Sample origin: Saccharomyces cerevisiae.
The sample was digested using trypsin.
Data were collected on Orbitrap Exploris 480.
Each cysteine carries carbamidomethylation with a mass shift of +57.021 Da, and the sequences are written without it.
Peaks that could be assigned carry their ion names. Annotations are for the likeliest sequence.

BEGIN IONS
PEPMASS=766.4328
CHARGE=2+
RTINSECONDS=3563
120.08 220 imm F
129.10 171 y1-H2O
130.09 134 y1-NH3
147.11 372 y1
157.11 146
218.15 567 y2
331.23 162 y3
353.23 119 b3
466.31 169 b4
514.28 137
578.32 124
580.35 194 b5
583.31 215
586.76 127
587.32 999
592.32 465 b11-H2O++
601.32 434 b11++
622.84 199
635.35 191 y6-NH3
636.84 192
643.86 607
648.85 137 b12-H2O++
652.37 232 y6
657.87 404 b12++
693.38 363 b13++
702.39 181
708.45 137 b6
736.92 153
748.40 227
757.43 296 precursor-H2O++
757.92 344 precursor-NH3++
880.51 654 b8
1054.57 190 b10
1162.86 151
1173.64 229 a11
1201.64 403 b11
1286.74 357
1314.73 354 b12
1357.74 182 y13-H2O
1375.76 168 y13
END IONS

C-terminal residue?
It is lysine (K).

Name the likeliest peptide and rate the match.
RPVLNKGDSSFIAK
Probability correct: 0.99
Competing matches: none

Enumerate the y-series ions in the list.
y1, y2, y3, y6 and y13.

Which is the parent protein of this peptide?
Cytochrome c oxidase subunit 5A, mitochondrial (COX5A, P00424), residues 84 to 97.